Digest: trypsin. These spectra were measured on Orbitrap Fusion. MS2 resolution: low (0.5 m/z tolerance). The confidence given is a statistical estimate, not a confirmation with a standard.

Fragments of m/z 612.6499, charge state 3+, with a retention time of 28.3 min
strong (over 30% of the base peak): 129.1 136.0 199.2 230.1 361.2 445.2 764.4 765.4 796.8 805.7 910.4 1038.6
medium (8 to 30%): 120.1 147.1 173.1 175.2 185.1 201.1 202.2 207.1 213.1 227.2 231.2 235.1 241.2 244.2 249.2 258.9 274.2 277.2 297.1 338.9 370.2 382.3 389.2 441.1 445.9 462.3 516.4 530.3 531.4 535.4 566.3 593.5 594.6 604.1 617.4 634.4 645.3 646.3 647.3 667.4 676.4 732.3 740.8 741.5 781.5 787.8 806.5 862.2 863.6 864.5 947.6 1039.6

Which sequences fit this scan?
LIEEEALKENTYEVR
Conf.: very high
Lower-ranked matches: none

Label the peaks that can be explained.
{"y1": 175.2, "y2": 274.2, "y4": 566.3, "y5": 667.4, "y6": 781.5, "y7": 910.4, "y8": 1038.6, "y11^2": 676.4, "y12^2": 740.8, "y13^2": 805.7, "y14^2": 862.2, "b2": 227.2, "a2": 199.2, "Y immonium": 136.0, "y8+i": 1039.6}